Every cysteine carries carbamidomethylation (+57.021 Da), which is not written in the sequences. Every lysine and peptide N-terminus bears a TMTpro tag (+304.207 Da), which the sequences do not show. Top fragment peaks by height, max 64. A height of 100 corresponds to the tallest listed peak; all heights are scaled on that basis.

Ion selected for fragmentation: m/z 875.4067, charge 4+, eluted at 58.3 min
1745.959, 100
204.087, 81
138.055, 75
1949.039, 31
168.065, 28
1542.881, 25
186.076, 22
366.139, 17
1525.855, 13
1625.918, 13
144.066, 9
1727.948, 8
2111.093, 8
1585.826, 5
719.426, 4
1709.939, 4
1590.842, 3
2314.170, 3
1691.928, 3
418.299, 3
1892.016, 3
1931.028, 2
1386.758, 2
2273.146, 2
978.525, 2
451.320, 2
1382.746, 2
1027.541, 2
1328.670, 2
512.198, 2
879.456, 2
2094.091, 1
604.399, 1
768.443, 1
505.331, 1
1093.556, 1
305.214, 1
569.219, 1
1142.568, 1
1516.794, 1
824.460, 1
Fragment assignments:
451.320: y1 +K
824.460: y4 +CVN
418.299: b1 +L
505.331: b2 +S
604.399: b3 +V
719.426: b4 +D
879.456: b5 +C
978.525: b6 +V
138.055: oxonium HexNAc fragment
144.066: oxonium HexNAc fragment
168.065: oxonium HexNAc-2H2O
186.076: oxonium HexNAc-H2O
204.087: oxonium HexNAc
366.139: oxonium HexHexNAc
512.198: oxonium HexHexNAcFuc
1542.881: Y0
1745.959: Y1
1892.016: Y1+Fuc
1949.039: Y2
2111.093: Y3
2273.146: Y4
305.214: intact tag
Candidates:
  LSVDCVNK with an N-glycan of about 1956 Da, composition not settled	90%
Precursor neutral mass: 3497.598 Da

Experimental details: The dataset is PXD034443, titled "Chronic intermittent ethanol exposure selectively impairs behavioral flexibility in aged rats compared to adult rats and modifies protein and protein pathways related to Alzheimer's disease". Sample source (organism): Rattus norvegicus. Experimental condition: material: hippocampus; time: young adult (8 weeks old at start); tmt mix: ethanol gavage and water gavage rats; fraction: 4. The peptides come from proteins digested with trypsin. What were the spectra measured on? Q Exactive HF.